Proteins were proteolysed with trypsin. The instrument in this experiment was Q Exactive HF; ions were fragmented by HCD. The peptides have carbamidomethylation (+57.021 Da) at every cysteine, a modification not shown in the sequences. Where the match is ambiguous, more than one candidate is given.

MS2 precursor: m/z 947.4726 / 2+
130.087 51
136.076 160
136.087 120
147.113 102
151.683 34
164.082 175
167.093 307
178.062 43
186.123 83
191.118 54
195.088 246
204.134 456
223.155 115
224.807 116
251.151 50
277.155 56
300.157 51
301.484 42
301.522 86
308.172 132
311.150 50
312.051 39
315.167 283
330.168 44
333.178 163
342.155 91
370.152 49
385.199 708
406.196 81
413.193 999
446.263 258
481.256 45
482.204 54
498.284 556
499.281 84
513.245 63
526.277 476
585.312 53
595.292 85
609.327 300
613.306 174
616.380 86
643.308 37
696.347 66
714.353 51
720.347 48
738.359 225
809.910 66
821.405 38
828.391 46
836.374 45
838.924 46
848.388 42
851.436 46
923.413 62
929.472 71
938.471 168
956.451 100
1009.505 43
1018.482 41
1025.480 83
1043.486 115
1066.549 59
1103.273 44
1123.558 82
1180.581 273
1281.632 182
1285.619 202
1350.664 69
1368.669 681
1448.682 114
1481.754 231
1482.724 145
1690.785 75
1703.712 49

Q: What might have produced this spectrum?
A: {"AFGHISTGGGASLEYLEGK": "99%"}

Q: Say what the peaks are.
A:
m/z 147.113: y1
m/z 204.134: y2
m/z 333.178: y3
m/z 446.263: y4
m/z 609.327: y5
m/z 738.359: y6
m/z 851.436: y7
m/z 938.471: y8
m/z 1009.505: y9
m/z 1066.549: y10
m/z 1123.558: y11
m/z 1180.581: y12
m/z 1281.632: y13
m/z 1368.669: y14
m/z 1481.754: y15
m/z 809.910: y16++
m/z 413.193: b4
m/z 526.277: b5
m/z 613.306: b6
m/z 714.353: b7
m/z 828.391: b9
m/z 956.451: b11
m/z 1043.486: b12
m/z 1285.619: b14
m/z 643.308: b14++
m/z 1448.682: b15
m/z 1690.785: b17
m/z 130.087: y1-NH3
m/z 186.123: y2-H2O
m/z 315.167: y3-H2O
m/z 720.347: y6-H2O
m/z 1350.664: y14-H2O
m/z 595.292: b6-H2O
m/z 696.347: b7-H2O
m/z 1025.480: b12-H2O
m/z 513.245: b12-H2O++
m/z 191.118: a2
m/z 385.199: a4
m/z 498.284: a5
m/z 585.312: a6
m/z 167.093: internal-GH-CO
m/z 195.088: internal-GH
m/z 223.155: internal-HI-CO
m/z 251.151: internal-HI
m/z 277.155: internal-YL
m/z 300.157: internal-LEG
m/z 308.172: internal-GHI
m/z 330.168: internal-SLE
m/z 342.155: internal-FGH
m/z 406.196: internal-LEY
m/z 136.076: Y immonium

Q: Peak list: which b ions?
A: b4, b5, b6, b7, b9, b11, b12, b14, b15 and b17.

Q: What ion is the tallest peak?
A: m/z 413.193: b4, the first 4 residues (AFGH), charge 1+.